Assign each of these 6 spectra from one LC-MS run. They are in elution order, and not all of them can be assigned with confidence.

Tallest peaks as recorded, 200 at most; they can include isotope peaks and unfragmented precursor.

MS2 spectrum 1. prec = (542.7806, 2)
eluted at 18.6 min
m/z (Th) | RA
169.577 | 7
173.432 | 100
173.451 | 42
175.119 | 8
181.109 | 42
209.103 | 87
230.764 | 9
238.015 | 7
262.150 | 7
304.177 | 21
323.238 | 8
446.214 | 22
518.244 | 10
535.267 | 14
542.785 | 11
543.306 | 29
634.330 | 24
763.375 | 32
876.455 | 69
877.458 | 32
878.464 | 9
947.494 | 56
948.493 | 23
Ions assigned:
- 175.119: y1
- 181.109: a2
- 209.103: b2
- 262.150: y2
- 304.177: b3-H2O
- 446.214: y3-H2O
- 535.267: y4
- 634.330: y5
- 763.375: y6
- 876.455: y7
- 877.458: y7 iso1
- 878.464: y7 iso2
- 947.494: y8
- 948.493: y8 iso1
Suggested sequence: HAIEVAW[Oxidation]SR
Certainty: fair
Neutral mass: 1083.547 Da

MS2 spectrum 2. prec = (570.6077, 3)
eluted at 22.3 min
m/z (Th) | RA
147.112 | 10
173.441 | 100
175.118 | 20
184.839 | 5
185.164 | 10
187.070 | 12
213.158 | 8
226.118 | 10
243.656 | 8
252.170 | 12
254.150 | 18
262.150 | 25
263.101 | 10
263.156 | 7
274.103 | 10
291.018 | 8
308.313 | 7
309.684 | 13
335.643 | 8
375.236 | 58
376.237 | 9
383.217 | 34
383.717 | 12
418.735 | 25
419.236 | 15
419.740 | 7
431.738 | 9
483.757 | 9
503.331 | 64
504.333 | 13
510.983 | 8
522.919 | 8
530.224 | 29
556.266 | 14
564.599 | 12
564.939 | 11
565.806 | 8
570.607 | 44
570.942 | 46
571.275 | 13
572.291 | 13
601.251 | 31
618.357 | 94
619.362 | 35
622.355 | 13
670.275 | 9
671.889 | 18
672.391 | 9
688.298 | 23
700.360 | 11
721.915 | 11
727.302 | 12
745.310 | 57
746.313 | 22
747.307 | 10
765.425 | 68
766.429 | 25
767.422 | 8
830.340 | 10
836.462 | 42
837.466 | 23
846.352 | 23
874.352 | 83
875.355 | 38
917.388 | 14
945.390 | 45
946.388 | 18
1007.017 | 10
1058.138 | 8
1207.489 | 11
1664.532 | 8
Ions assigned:
- 175.118: y1
- 187.070: internal-DA
- 243.656: y4-NH3++
- 252.170: y4++
- 262.150: y2
- 263.101: internal-FD
- 263.156: y2 iso1
- 274.103: internal-DAS
- 309.684: y5++
- 335.643: b6-H2O++
- 375.236: y3
- 376.237: y3 iso1
- 383.217: y6++
- 383.717: y6++ iso1
- 418.735: y7++
- 419.236: y7++ iso1
- 419.740: y7++ iso2
- 503.331: y4
- 504.333: y4 iso1
- 522.919: y14+++
- 530.224: b4
- 564.599: parent-H2O+++
- 570.607: parent+++
- 570.942: parent+++ iso1
- 571.275: parent+++ iso2
- 601.251: b5
- 618.357: y5
- 619.362: y5 iso1
- 670.275: b6-H2O
- 688.298: b6
- 727.302: b7-H2O
- 745.310: b7
- 746.313: b7 iso1
- 765.425: y6
- 766.429: y6 iso1
- 836.462: y7
- 837.466: y7 iso1
- 874.352: b8
- 875.355: b8 iso1
- 945.390: b9
- 946.388: b9 iso1
- 1207.489: b11
Suggested sequence: [Acetyl]-TRDDASGEAFDKISR
Certainty: good
Chemical formula: C70H112N22O28 | Explained intensity: 74% | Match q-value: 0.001 | Taxon: Clostridioides difficile | Neutral mass: 1708.801 Da | Residues the ladder does not order: R2-D4

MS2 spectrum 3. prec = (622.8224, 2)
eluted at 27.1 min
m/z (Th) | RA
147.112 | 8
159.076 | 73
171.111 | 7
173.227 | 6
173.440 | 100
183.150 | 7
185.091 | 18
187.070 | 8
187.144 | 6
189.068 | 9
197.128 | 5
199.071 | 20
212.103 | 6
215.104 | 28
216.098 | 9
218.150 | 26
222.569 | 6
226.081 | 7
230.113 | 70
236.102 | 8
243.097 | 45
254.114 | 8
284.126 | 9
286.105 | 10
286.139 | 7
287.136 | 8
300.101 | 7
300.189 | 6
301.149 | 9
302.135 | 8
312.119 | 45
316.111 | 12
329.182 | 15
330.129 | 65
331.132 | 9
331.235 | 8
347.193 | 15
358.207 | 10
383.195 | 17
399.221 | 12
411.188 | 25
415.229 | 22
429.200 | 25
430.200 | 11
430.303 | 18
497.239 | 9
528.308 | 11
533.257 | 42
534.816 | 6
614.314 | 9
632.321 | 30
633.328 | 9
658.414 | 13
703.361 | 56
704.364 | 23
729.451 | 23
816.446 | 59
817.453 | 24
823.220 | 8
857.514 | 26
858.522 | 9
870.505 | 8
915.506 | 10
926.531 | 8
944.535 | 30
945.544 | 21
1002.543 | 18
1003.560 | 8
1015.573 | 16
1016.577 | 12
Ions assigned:
- 147.112: y1
- 159.076: internal-GE-CO
- 171.111: internal-AV
- 187.070: internal-GE
- 215.104: a2
- 218.150: y2
- 243.097: b2
- 286.139: internal-VGE
- 300.189: internal-SVL
- 302.135: a3
- 312.119: b3-H2O
- 316.111: internal-GEE
- 329.182: y3-H2O
- 330.129: b3
- 331.132: b3 iso1
- 347.193: y3
- 411.188: b4-H2O
- 429.200: b4
- 430.200: b4 iso1
- 533.257: y5
- 614.314: parent-NH3++
- 632.321: y6
- 633.328: y6 iso1
- 703.361: y7
- 704.364: y7 iso1
- 816.446: y8
- 817.453: y8 iso1
- 915.506: y9
- 1002.543: y10
Suggested sequence: [Delta:H(2)C(2)]-TDSVLAVGEEAK
Certainty: good
Explained intensity: 53% | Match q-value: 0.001 | Taxon: Clostridioides difficile | Neutral mass: 1243.630 Da | Residues the ladder does not order: T1-D2, G8-E9

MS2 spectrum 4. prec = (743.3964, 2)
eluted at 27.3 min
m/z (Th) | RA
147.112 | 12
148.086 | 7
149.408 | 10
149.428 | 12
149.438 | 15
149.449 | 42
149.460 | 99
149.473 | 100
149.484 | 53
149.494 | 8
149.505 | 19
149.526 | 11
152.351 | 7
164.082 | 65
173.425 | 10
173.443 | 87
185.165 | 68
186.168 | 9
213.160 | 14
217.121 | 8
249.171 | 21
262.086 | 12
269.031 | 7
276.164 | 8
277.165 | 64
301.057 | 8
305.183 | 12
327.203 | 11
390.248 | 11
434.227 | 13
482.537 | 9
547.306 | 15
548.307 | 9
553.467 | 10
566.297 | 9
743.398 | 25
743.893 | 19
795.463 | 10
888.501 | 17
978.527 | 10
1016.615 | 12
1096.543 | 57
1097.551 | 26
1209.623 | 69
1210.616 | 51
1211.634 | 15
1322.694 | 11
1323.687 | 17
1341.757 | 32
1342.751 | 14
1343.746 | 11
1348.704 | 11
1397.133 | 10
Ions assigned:
- 164.082: b1
- 249.171: a2
- 276.164: y2
- 277.165: b2
- 390.248: b3
- 1096.543: y9
- 1097.551: y9 iso1
- 1209.623: y10
- 1210.616: y10 iso1
- 1322.694: y11
- 1323.687: y11 iso1
Suggested sequence: [Delta:H(2)C(2)]-HLISNIQSQYTR
Certainty: speculative
Neutral mass: 1484.778 Da

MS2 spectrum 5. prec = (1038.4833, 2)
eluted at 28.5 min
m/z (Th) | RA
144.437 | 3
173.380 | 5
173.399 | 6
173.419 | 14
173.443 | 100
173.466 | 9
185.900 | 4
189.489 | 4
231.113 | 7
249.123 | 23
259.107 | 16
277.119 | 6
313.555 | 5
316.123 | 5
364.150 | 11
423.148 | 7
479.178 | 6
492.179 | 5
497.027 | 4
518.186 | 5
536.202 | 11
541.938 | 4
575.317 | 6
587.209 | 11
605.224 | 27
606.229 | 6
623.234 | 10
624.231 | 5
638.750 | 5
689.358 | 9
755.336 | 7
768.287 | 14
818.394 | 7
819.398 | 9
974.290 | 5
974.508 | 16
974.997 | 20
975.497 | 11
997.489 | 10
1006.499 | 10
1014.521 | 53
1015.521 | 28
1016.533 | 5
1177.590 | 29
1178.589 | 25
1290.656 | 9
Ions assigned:
- 249.123: a2
- 259.107: b2-H2O
- 277.119: b2
- 316.123: internal-NSN
- 364.150: b3
- 423.148: internal-YSDG
- 479.178: b4
- 518.186: b5-H2O
- 536.202: b5
- 575.317: y5
- 605.224: b6-H2O
- 606.229: b6-H2O iso1
- 623.234: b6
- 624.231: b6 iso1
- 689.358: y6
- 768.287: b7-H2O
- 818.394: y7
- 997.489: y9-NH3
- 1014.521: y9
- 1015.521: y9 iso1
- 1016.533: y9 iso2
- 1177.590: y10
- 1178.589: y10 iso1
- 1290.656: y11
Suggested sequence: [Acetyl]-AYSDGSYIYPVENSNNIK
Certainty: good
Chemical formula: C92H134N22O33 | Explained intensity: 56% | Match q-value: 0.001 | Taxon: Clostridioides difficile | Neutral mass: 2074.952 Da | Residues the ladder does not order: A1-Y2, P10-V11, S14-K18

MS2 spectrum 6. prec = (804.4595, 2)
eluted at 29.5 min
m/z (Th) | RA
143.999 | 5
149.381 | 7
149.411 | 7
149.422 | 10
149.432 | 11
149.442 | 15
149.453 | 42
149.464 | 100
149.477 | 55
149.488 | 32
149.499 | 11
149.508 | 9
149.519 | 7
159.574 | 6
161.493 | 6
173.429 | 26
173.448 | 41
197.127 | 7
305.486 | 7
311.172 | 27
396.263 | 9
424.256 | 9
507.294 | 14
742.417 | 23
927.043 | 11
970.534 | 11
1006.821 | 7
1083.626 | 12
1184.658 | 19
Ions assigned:
- 197.127: b2
- 311.172: b3
- 396.263: a4
- 424.256: b4
- 507.294: b5-H2O
- 742.417: y6
- 970.534: y8
- 1083.626: y9
- 1184.658: y10
Suggested sequence: [Delta:H(2)C(2)]-IGNITLEVPENVKR
Certainty: speculative
Neutral mass: 1606.904 Da

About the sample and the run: This one is from Clostridioides difficile 630. Conditions of this sample: strain: 630; material: cell lysate; extract: RNA-bait pull-down eluate (streptavidin beads). Peptides were generated by digestion with trypsin. Run on Orbitrap Fusion, fragmented with HCD.